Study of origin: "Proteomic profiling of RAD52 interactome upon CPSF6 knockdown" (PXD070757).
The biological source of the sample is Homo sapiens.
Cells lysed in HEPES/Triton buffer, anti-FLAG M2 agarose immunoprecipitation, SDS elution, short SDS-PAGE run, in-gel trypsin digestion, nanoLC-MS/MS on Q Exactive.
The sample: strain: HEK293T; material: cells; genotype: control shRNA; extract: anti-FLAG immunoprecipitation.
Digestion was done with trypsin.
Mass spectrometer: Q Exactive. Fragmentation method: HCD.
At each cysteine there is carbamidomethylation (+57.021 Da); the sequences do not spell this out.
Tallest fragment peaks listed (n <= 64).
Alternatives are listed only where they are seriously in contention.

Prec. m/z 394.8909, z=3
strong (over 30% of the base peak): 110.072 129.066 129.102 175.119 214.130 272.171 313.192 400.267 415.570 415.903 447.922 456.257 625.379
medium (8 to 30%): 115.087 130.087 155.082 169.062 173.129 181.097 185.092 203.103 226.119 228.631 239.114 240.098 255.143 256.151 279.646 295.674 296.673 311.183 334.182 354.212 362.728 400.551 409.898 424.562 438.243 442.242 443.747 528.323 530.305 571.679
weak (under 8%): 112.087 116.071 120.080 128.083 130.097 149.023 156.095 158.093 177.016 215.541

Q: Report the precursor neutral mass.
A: First m/z − 1.00728, then × 3: 1181.651 Da.

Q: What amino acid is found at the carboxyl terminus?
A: The residue is arginine (R).

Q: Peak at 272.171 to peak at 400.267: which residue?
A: The gap equals 128.096 and corresponds to lysine (K), which has a residue mass of 128.095.

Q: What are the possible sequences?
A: QQTTVPQKPR
Probability: 99%

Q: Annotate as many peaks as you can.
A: 112.09 imm R-NH3, 158.09 y1-NH3+, 175.12 y1+, 185.09 int(TT-H2O), 203.10 int(TT), 226.12 int(PQ), 239.11 b2-H2O+, 240.10 b2-NH3+, 255.14 y2-NH3+, 256.15 y4-NH3++, 272.17 y2+, 313.19 y5++, 354.21 y6-NH3++, 362.73 y6++, 400.27 y3+, 528.32 y4+, 625.38 y5+

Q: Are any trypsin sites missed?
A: Count: 0.

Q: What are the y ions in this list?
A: y1, y2, y3, y4, y5 and y6.